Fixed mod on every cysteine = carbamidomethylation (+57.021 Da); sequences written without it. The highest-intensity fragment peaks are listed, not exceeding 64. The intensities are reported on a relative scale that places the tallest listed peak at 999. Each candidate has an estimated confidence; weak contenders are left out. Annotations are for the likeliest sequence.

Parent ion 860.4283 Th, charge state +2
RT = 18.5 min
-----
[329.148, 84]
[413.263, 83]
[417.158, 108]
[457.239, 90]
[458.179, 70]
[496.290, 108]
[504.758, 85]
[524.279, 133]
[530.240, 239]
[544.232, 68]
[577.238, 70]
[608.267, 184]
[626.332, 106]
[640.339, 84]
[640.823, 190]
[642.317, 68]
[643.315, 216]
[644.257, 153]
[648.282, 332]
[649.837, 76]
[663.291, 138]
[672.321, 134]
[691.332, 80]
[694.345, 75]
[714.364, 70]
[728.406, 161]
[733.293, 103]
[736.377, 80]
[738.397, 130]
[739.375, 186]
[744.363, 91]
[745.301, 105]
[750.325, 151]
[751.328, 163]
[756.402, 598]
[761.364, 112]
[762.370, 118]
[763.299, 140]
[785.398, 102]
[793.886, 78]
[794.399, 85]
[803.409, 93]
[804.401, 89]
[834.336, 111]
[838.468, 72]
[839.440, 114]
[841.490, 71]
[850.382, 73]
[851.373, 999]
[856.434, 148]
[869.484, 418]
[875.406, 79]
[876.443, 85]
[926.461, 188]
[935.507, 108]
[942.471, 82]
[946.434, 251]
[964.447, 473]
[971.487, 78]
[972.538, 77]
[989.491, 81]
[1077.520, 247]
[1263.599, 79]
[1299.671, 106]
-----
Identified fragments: y7 at 663.291; y8 +S at 750.325; y9 +T at 851.373; y10 +L at 964.447; y12 +WL at 1263.599; b4 at 457.239; b5 +W at 643.315; b6 +L at 756.402; b7 +L at 869.484; y8-NH3 at 733.293; y9-NH3 at 834.336; y10-H2O at 946.434; b6-H2O at 738.397; b6-NH3 at 739.375; b12-NH3 at 1299.671; a6 at 728.406; a7 at 841.490
Ranking:
  INTQWLLTSGTTEANA: probable, 90%
Modifications: none; Elemental formula: C74H118N20O27; Share of listed intensity explained: 45%; Bonds covered: 6 of 15; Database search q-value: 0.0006; Protein match: Streptavidin (P22629); Residues: 128-143; Species: Streptomyces avidinii; Precursor neutral mass: 1718.842 Da; Specificity: one end was not made by the enzyme; Stretches of unproven order: I1-Q4, G10-A16

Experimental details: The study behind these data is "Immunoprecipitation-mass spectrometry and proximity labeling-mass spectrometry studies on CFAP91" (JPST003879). Origin (species): Mus musculus. Experimental condition: method: nanoLC-MS/MS, timsTOF Pro. Digestion: trypsin.